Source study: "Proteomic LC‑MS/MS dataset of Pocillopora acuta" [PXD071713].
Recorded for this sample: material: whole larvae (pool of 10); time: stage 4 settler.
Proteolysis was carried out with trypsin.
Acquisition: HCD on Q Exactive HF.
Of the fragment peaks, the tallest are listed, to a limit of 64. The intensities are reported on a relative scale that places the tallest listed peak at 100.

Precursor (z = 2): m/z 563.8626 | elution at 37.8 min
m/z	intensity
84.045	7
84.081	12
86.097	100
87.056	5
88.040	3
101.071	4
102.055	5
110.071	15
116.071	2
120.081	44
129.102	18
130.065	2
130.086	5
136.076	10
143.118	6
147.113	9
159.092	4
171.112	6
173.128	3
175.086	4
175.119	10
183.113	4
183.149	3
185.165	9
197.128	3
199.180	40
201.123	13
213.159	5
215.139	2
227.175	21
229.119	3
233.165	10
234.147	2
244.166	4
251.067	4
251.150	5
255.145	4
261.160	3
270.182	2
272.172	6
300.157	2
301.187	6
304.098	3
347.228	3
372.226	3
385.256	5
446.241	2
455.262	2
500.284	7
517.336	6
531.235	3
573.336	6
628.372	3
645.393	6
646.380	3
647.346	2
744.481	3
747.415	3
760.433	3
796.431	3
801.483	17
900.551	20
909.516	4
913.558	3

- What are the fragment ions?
  147.113 is y1 +K, 234.147 is y2 +S, 347.228 is y3 +L, 517.336 is y5 +GL, 645.393 is y6 +Q, 801.483 is y8 +GV, 900.551 is y9 +V, 227.175 is b2 +LI, 129.102 is y1-H2O, 130.086 is y1-NH3, 628.372 is y6-NH3, 199.180 is a2, 143.118 is int(GL-CO), 171.112 is int(GL), 173.128 is int(LS-CO), 183.113 is int(LS-H2O), 185.165 is int(IV-CO), 201.123 is int(LS), 213.159 is int(IV), 270.182 is int(IVG), 84.045 is immonium Q-NH3, 84.081 is immonium K-NH3, 86.097 is immonium L/I, 101.071 is immonium Q

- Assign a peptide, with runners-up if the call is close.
  * LIVGVQGLLSK, 99%

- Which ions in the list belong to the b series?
  b2.

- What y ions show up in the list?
  y1, y2, y3, y5, y6, y8 and y9.

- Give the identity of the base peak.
  What appears at m/z 86.097 is immonium L/I, namely the immonium ion of leucine or isoleucine.